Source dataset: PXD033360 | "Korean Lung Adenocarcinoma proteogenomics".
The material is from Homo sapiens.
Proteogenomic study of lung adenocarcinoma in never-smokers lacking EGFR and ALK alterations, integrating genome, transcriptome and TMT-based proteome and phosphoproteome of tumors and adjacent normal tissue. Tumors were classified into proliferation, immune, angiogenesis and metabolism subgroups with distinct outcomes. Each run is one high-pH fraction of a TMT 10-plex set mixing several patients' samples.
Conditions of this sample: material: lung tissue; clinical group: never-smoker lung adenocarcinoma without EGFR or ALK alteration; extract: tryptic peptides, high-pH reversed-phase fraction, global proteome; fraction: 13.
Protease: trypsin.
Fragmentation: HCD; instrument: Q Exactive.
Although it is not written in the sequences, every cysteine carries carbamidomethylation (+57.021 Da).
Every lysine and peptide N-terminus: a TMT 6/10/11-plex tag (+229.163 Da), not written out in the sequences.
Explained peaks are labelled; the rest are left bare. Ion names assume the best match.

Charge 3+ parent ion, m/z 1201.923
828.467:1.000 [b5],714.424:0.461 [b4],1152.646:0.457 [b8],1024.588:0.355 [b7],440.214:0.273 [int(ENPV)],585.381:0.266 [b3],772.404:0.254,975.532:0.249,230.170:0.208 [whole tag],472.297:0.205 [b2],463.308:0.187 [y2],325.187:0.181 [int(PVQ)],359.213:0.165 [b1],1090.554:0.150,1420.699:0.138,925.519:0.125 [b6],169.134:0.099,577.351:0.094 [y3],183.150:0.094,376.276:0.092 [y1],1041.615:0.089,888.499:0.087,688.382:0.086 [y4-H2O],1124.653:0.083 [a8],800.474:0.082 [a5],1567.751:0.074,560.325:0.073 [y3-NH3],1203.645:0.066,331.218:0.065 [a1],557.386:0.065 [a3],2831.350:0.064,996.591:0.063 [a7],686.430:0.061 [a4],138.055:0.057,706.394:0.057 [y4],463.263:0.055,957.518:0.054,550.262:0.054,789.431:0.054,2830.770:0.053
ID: ELLENPVQPINDM[+15.9949]SYFGCLDSVMENSK 0.45 / ELLENPVQPINDMSYFGCLDSVM[+15.9949]ENSK 0.40
Too few site-determining ions to place the modification firmly.
From protein: Talin-1 (TLN1, Q9Y490) | Observed mass: 3602.747 Da